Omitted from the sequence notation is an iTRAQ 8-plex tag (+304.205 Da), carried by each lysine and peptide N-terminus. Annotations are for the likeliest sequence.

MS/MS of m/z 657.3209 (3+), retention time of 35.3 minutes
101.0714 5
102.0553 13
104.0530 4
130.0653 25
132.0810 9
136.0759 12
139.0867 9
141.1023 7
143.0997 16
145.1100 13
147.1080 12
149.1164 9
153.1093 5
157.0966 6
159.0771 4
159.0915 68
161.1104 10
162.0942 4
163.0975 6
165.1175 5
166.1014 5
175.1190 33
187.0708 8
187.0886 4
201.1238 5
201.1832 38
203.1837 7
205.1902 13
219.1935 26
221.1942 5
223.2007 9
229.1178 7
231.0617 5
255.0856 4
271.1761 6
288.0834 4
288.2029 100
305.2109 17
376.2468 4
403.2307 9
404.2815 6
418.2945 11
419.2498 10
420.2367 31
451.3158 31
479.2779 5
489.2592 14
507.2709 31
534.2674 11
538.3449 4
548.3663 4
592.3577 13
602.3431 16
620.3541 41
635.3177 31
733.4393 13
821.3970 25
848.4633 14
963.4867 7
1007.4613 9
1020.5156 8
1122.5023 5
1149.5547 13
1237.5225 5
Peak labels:
m/z 175.1190: y1 +R
m/z 288.2029: y2 +I
m/z 403.2307: y3 +D
m/z 534.2674: y4 +M
m/z 635.3177: y5 +T
m/z 821.3970: y6 +W
m/z 1007.4613: y8 +GE
m/z 1237.5225: y10 +DD
m/z 420.2367: b1 +D
m/z 507.2709: b2 +S
m/z 620.3541: b3 +L
m/z 733.4393: b4 +L
m/z 848.4633: b5 +D
m/z 963.4867: b6 +D
m/z 1020.5156: b7 +G
m/z 1149.5547: b8 +E
m/z 271.1761: y2-17
m/z 489.2592: b2-18
m/z 602.3431: b3-18
m/z 479.2779: a2
m/z 592.3577: a3
m/z 159.0771: int. GE-28
m/z 187.0708: int. GE
m/z 201.1238: int. SL
m/z 229.1178: int. LD
m/z 231.0617: int. DD
m/z 288.0834: int. DDG
m/z 102.0553: immonium E
m/z 104.0530: immonium M
m/z 159.0915: immonium W
m/z 305.2109: intact tag
ID: DSLLDDGEWTMDIR
Chance of being right: 0.99
PTMs: only the fixed ones; Chemical formula: C77[13C]7H132N21[15N]O30S; Theoretical neutral mass: 1968.9406 Da; Matched intensity: 63%; Cleavages seen: 13 of 13; Protein's organism: Acanthochromis polyacanthus; Residues the ladder does not order: none

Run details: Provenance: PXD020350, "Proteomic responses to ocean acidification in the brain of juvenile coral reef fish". The analysed material came from Acanthochromis polyacanthus. Sample conditions: material: whole brain; time: juvenile, 5 weeks old; extract: protein, tryptic peptides, SCX fractionated; mixed channels: control and elevated CO2 (short-term, long-term, inter-generational) for sensitive and tolerant parental phenotypes. Proteolytic enzyme: trypsin. For these measurements the instrument was Q Exactive HF.